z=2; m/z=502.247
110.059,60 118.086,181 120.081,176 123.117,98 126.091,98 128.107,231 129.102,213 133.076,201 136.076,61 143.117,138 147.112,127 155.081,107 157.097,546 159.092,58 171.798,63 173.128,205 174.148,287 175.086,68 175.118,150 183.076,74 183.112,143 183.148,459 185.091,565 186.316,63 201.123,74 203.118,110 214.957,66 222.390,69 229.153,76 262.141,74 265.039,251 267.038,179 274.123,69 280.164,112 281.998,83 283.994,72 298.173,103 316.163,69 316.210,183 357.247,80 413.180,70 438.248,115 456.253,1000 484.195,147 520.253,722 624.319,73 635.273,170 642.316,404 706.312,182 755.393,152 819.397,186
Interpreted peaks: 175.12 [y1+] | 520.25 [y4+] | 635.27 [y5+] | 706.31 [y6+] | 819.40 [y7+] | 185.09 [b2+] | 298.17 [b3+] | 456.25 [y4-CH4SO+] | 642.32 [y6-CH4SO+] | 280.16 [b3-H2O+] | 157.10 [a2+]
Sequence: SPIADPTM[Oxidation]R
Confidence: near certain
Chemical formula: C41H70N12O15S
Monoisotopic mass: 1002.4804 Da
Measured neutral mass: 1002.479 Da
Residues whose order the peaks leave open: S1-P2, P6-M8

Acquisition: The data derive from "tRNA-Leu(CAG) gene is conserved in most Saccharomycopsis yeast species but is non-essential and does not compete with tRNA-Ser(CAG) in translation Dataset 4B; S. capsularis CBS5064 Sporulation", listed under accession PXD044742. The sample material stems from Saccharomycopsis capsularis. Conditions of this sample: strain: CBS 5064; material: cells; treatment: sporulation conditions; medium: YM agar; time: 24 days at 25 °C. The peptides result from digestion with trypsin. These spectra were measured on Q Exactive. Peaks come from MaxQuant's processed lists, in which most multiply charged fragments are given as 1+.